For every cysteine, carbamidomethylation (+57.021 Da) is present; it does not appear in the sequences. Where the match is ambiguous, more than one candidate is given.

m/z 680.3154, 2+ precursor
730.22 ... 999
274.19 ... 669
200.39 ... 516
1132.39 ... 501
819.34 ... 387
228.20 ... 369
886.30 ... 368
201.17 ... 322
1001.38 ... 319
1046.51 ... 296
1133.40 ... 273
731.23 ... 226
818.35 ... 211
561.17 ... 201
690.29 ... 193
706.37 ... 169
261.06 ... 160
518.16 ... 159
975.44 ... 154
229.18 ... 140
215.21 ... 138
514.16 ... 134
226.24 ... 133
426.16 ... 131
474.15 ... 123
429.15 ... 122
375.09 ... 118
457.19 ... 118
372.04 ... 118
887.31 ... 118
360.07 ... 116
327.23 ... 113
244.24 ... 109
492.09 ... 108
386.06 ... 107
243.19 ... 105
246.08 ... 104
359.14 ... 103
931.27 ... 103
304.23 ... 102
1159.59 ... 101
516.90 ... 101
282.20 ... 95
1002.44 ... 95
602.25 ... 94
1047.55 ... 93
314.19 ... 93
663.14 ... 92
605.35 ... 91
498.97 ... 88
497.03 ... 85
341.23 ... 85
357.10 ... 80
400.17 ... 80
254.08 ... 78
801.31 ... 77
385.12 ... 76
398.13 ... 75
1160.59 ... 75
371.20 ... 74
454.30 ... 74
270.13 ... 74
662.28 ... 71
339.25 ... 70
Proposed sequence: NIMDGVPDEDVR
Confidence: secure
Other possibilities: none found
Mods: none | Chemical formula: C55H90N16O22S | Share of listed intensity explained: 43% | Protein's organism: Bacillus subtilis | Residues the ladder does not order: N1-I2, G5-V6, P7-D8, E9-D10, V11-R12
Fragment ions: 228.20 [b2]; 274.19 [y2]; 359.14 [b3]; 371.20 [y3-H2O]; 457.19 [b4-NH3]; 474.15 [b4]; 514.16 [b5-NH3]; 518.16 [y4]; 602.25 [a6]; 730.22 [y6]; 731.23 [y6 13C]; 886.30 [y8]; 887.31 [y8 13C]; 1001.38 [y9]; 1002.44 [y9 13C]; 1132.39 [y10]; 1133.40 [y10 13C]

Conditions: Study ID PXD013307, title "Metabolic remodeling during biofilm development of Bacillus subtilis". The sample analysed here came from Bacillus subtilis subsp. subtilis NCIB 3610 = ATCC 6051 = DSM 10. Experimental condition: strain: NCIB 3610; material: pellicle biofilm cells; time: 32 h. Protein digestion was performed with trypsin. Note that fragmentation was by HCD. Fragment m/z values are accurate only to about 0.5.